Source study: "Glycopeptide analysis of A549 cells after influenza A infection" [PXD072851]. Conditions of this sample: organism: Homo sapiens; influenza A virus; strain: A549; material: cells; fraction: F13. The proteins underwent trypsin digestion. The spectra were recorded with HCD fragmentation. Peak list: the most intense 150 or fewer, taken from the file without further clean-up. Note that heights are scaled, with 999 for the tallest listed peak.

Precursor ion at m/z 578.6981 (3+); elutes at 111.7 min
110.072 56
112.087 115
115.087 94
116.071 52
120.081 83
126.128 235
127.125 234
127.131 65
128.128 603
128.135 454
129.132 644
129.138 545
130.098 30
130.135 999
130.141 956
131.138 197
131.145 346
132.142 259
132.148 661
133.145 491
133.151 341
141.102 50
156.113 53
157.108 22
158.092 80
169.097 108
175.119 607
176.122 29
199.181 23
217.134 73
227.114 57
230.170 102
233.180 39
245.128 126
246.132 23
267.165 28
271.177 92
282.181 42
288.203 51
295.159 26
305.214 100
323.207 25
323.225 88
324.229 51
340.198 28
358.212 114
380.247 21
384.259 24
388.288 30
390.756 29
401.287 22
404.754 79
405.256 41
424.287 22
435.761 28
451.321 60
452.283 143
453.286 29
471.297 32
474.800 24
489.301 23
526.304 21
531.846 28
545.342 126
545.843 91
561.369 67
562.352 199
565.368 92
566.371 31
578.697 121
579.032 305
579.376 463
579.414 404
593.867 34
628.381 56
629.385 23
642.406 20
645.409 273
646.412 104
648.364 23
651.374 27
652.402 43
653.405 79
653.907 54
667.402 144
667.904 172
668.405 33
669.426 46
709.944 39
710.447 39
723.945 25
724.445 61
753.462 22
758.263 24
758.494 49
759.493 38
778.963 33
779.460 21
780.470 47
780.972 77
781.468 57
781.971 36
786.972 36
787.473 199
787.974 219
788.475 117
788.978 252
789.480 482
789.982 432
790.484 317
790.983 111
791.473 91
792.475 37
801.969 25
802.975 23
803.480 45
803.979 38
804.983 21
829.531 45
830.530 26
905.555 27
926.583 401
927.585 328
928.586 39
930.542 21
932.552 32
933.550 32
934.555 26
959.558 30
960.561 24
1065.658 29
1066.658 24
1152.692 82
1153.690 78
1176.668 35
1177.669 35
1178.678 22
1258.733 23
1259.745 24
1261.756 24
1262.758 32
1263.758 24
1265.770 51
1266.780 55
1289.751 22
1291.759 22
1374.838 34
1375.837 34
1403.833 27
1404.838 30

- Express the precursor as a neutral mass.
  Using (m/z − 1.00728) × 3, the mass is 1733.072 Da.

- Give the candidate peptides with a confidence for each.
  [TMTpro]-FLSRPALPFILR
Confidence: 99%

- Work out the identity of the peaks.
  175.119 y1 +R | 288.203 y2 +L | 401.287 y3 +I | 645.409 y5 +PF | 323.207 y5++ | 758.494 y6 +L | 829.531 y7 +A | 926.583 y8 +P | 452.283 b1 +[TMTpro]-F | 565.368 b2 +L | 652.402 b3 +S | 404.754 b4++ +R | 905.555 b5 +P | 545.342 b7++ +AL | 593.867 b8++ +P | 667.402 b9++ +F | 723.945 b10++ +I | 157.108 y1-H2O | 158.092 y1-NH3 | 271.177 y2-NH3 | 384.259 y3-NH3 | 628.381 y5-NH3 | 1065.658 y9-NH3 | 1152.692 y10-NH3 | 1265.770 y11-NH3 | 791.473 b4-NH3 | 959.558 b6-NH3 | 424.287 a1 | 578.697 p+++ | 282.181 internal PAL | 358.212 internal LPF | 471.297 internal LPFI | 526.304 internal PALPF | 112.087 imm. R-NH3 | 120.081 imm. F | 305.214 tag ion | 126.128 tag reporter | 127.125 tag reporter | 127.131 tag reporter | 128.128 tag reporter | 128.135 tag reporter | 129.132 tag reporter | 129.138 tag reporter | 130.135 tag reporter | 130.141 tag reporter | 131.138 tag reporter | 131.145 tag reporter | 132.142 tag reporter | 132.148 tag reporter | 133.145 tag reporter | 133.151 tag reporter | 176.122 y1 13C | 405.256 b4++ 13C | 453.286 b1 13C | 545.843 b7++ 13C | 566.371 b2 13C | 629.385 y5-NH3 13C | 646.412 y5 13C | 667.904 b9++ 13C | 668.405 b9++ 13C2 | 759.493 y6 13C | 792.475 b4-NH3 13C | 830.530 y7 13C | 927.585 y8 13C | 928.586 y8 13C2 | 960.561 b6-NH3 13C | 1066.658 y9-NH3 13C | 1153.690 y10-NH3 13C | 1266.780 y11-NH3 13C

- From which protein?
  E3 ubiquitin-protein ligase UBR4 (UBR4, Q5T4S7, Homo sapiens), residues 4713 to 4724.